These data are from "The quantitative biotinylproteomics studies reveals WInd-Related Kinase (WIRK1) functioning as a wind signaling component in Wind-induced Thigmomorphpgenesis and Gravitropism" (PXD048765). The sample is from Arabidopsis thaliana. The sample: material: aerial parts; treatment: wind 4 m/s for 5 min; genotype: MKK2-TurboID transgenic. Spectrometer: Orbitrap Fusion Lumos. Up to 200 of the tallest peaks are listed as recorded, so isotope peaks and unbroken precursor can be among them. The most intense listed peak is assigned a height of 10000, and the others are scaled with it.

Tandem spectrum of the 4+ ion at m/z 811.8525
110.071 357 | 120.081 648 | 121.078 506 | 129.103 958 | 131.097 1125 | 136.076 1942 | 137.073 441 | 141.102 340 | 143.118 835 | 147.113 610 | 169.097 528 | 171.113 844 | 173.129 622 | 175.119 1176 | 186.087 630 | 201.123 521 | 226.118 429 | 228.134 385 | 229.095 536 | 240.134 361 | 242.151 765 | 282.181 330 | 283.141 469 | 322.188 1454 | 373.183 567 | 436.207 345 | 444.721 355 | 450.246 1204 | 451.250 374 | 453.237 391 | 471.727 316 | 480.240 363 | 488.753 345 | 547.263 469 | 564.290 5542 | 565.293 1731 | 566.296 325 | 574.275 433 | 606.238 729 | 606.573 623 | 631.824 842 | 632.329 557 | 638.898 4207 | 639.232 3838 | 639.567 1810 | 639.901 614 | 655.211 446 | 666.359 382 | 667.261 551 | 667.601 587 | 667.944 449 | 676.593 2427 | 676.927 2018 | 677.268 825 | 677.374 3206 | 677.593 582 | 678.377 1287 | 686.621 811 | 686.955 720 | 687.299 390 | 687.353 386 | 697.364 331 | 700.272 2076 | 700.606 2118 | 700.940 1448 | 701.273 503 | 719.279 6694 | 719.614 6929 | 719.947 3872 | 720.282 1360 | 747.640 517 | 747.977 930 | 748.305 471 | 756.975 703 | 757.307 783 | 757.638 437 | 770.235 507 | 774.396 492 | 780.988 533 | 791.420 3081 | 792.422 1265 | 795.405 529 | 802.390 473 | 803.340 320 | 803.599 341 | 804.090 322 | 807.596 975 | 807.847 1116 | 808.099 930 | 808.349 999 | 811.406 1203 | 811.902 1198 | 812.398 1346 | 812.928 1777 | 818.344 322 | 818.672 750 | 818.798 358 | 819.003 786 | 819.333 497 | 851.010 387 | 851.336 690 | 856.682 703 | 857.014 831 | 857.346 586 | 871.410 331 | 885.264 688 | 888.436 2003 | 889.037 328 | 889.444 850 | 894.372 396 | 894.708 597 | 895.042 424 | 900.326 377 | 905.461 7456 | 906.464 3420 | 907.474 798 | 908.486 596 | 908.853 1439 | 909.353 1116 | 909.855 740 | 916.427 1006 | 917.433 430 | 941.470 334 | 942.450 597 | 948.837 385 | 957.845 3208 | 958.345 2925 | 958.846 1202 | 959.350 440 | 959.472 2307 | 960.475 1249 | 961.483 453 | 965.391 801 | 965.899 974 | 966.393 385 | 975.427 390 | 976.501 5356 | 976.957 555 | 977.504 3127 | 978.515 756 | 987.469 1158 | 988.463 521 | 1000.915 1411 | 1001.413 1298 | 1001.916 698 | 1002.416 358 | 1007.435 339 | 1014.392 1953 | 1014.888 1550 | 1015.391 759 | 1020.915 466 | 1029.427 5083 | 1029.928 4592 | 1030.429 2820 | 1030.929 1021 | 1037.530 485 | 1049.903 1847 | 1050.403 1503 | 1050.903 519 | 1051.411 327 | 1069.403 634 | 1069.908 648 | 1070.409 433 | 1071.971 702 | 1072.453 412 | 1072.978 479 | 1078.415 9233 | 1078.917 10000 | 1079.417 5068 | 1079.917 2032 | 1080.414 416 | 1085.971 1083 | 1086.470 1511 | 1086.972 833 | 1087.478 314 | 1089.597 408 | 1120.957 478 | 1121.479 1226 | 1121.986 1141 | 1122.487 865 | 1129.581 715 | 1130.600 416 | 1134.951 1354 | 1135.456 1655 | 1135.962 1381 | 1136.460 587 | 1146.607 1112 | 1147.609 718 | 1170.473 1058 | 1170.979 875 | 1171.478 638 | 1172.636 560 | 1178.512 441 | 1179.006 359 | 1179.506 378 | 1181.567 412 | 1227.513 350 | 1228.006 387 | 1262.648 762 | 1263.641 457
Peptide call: TRDS(ph)DDDEVHDRDYDLAGLANNLNQFR
P(correct): 0.98
PTMs: phosphorylation on S4; Formula: C130H199N42O54P; Monoisotopic mass: 3243.3854 Da; Error: -1.4 ppm; Matched intensity: 84%; Measured neutral mass: 3243.381 Da
Explained peaks: 175.119 [y1], 322.188 [y2], 450.246 [y3], 564.290 [y4], 677.374 [y5], 791.420 [y6], 905.461 [y7], 453.237 [y7(2+)], 976.501 [y8], 488.753 [y8(2+)], 1146.607 [y10], 373.183 [b3], 655.211 [b5], 770.235 [b6], 885.264 [b7], 818.798 [b13(2+)], 900.326 [b14(2+)], 957.845 [b15(2+)], 638.898 [b15(3+)], 1014.392 [b16(2+)], 676.593 [b16(3+)], 1049.903 [b17(2+)], 700.272 [b17(3+)], 1078.415 [b18(2+)], 719.279 [b18(3+)], 1134.951 [b19(2+)], 756.975 [b19(3+)], 1170.473 [b20(2+)], 818.672 [b21(3+)], 856.682 [b22(3+)], 894.372 [b23(3+)], 547.263 [y4-NH3], 774.396 [y6-NH3], 888.436 [y7-NH3], 444.721 [y7-NH3(2+)], 959.472 [y8-NH3], 480.240 [y8-NH3(2+)], 1129.581 [y10-NH3], 851.336 [b14-H3PO4(2+)], 908.853 [b15-H3PO4(2+)], 948.837 [b15-H2O(2+)], 965.391 [b16-H3PO4(2+)], 1000.915 [b17-H3PO4(2+)], 1029.427 [b18-H3PO4(2+)], 1069.403 [b18-H2O(2+)], 1085.971 [b19-H3PO4(2+)], 1121.479 [b20-H3PO4(2+)], 1178.512 [b21-H3PO4(2+)], 807.596 [precursor-NH3(4+)], 143.118 [int GL-CO], 171.113 [int GL], 186.087 [int AN], 228.134 [int NL], 229.095 [int NN], 242.151 [int LAG], 110.071 [H immonium], 120.081 [F immonium], 136.076 [Y immonium], 451.250 [y3+i], 565.293 [y4+i], 566.296 [y4+2i], 639.232 [b15(3+)+i], 639.567 [b15(3+)+2i], 639.901 [b15(3+)+3i], 676.927 [b16(3+)+i], 677.268 [b16(3+)+2i], 677.593 [b16(3+)+3i], 678.377 [y5+i], 700.606 [b17(3+)+i], 700.940 [b17(3+)+2i], 701.273 [b17(3+)+3i], 719.614 [b18(3+)+i], 719.947 [b18(3+)+2i], 720.282 [b18(3+)+3i], 757.307 [b19(3+)+i], 757.638 [b19(3+)+2i], 792.422 [y6+i], 807.847 [precursor-NH3(4+)+i], 808.099 [precursor-NH3(4+)+2i], 808.349 [precursor-NH3(4+)+3i], 819.003 [b21(3+)+i], 819.333 [b21(3+)+2i], 857.014 [b22(3+)+i], 857.346 [b22(3+)+2i], 889.444 [y7-NH3+i], 894.708 [b23(3+)+i], 895.042 [b23(3+)+2i], 906.464 [y7+i], 907.474 [y7+2i], 908.486 [y7+3i], 909.353 [b15-H3PO4(2+)+i], 909.855 [b15-H3PO4(2+)+2i], 958.345 [b15(2+)+i], 958.846 [b15(2+)+2i], 959.350 [b15(2+)+3i], 960.475 [y8-NH3+i], 961.483 [y8-NH3+2i], 965.899 [b16-H3PO4(2+)+i], 966.393 [b16-H3PO4(2+)+2i], 977.504 [y8+i], 978.515 [y8+2i], 1001.413 [b17-H3PO4(2+)+i], 1001.916 [b17-H3PO4(2+)+2i], 1002.416 [b17-H3PO4(2+)+3i], 1014.888 [b16(2+)+i], 1015.391 [b16(2+)+2i], 1029.928 [b18-H3PO4(2+)+i], 1030.429 [b18-H3PO4(2+)+2i], 1030.929 [b18-H3PO4(2+)+3i], 1050.403 [b17(2+)+i], 1050.903 [b17(2+)+2i], 1051.411 [b17(2+)+3i], 1069.908 [b18-H2O(2+)+i], 1070.409 [b18-H2O(2+)+2i], 1078.917 [b18(2+)+i], 1079.417 [b18(2+)+2i], 1079.917 [b18(2+)+3i], 1086.470 [b19-H3PO4(2+)+i], 1086.972 [b19-H3PO4(2+)+2i], 1087.478 [b19-H3PO4(2+)+3i], 1121.986 [b20-H3PO4(2+)+i], 1122.487 [b20-H3PO4(2+)+2i], 1130.600 [y10-NH3+i], 1135.456 [b19(2+)+i], 1135.962 [b19(2+)+2i], 1136.460 [b19(2+)+3i], 1147.609 [y10+i], 1170.979 [b20(2+)+i], 1171.478 [b20(2+)+2i], 1179.006 [b21-H3PO4(2+)+i], 1179.506 [b21-H3PO4(2+)+2i]